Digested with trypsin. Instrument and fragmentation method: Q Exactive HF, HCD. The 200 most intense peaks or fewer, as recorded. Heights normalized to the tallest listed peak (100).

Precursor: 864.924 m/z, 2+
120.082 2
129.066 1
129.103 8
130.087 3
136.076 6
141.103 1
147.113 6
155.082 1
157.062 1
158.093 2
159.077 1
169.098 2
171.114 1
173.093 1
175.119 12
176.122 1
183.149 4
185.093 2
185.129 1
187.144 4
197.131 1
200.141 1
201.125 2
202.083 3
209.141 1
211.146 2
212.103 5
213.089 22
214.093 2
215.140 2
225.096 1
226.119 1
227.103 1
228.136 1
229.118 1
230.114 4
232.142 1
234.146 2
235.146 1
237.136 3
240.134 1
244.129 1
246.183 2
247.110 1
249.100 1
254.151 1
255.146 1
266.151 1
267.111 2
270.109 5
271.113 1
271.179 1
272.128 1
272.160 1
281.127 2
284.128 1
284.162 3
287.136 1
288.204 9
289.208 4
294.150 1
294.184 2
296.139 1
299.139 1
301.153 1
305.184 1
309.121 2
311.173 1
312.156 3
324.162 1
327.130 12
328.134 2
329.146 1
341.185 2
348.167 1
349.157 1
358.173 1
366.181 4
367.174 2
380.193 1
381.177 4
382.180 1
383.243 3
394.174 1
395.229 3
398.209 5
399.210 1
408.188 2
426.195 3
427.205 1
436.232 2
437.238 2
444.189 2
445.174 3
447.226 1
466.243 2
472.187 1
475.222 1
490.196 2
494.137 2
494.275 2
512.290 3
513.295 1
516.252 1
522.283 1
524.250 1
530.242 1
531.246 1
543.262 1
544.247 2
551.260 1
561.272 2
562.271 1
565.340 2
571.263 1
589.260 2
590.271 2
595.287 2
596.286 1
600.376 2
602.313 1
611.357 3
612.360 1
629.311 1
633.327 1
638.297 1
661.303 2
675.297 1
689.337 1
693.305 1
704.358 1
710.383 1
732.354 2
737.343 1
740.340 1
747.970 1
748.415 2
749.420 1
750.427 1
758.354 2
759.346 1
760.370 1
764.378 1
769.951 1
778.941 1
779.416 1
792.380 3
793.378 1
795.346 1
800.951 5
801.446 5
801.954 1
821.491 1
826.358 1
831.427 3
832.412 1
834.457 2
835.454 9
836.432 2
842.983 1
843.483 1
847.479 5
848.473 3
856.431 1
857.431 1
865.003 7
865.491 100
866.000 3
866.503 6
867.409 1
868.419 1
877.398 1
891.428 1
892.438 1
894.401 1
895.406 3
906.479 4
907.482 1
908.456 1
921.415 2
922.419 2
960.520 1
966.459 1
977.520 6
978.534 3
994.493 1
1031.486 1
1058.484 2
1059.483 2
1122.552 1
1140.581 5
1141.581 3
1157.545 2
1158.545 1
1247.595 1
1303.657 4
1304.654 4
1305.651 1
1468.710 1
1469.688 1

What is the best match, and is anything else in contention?
GGPDVYYAASHVEHVK - 99%

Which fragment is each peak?
129.103: y1-H2O | 130.087: y1-NH3 | 136.076: Y immonium | 147.113: y1 | 212.103: b3 | 230.114: AAS internal | 246.183: y2 | 270.109: GPD internal | 271.113: GPD internal+i | 296.139: ASH internal | 309.121: b4-H2O | 312.156: PDV internal | 327.130: b4 | 328.134: b4+i | 348.167: HVE-H2O internal | 366.181: HVE internal | 367.174: AASH internal | 383.243: y3 | 408.188: b5-H2O | 426.195: b5 | 475.222: PDVY internal | 494.275: y4-H2O | 512.290: y4 | 513.295: y4+i | 561.272: a6 | 562.271: a6+i | 571.263: b6-H2O | 589.260: b6 | 611.357: y5 | 612.360: y5+i | 748.415: y6 | 749.420: y6+i | 750.427: y6+2i | 835.454: y7 | 894.401: b9 | 906.479: y8 | 907.482: y8+i | 977.520: y9 | 1122.552: y10-H2O | 1140.581: y10 | 1141.581: y10+i | 1303.657: y11 | 1304.654: y11+i | 1305.651: y11+2i

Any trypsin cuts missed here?
There are none.

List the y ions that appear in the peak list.
y1, y2, y3, y4, y5, y6, y7, y8, y9, y10 and y11.

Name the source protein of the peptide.
ADP-ribosylation factor guanine nucleotide-exchange factor SEC7 (SEC7, P11075), residues 1071 to 1086.

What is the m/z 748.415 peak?
The ion at m/z 748.415 is y6, corresponding to the last 6 residues (HVEHVK), charge 1+.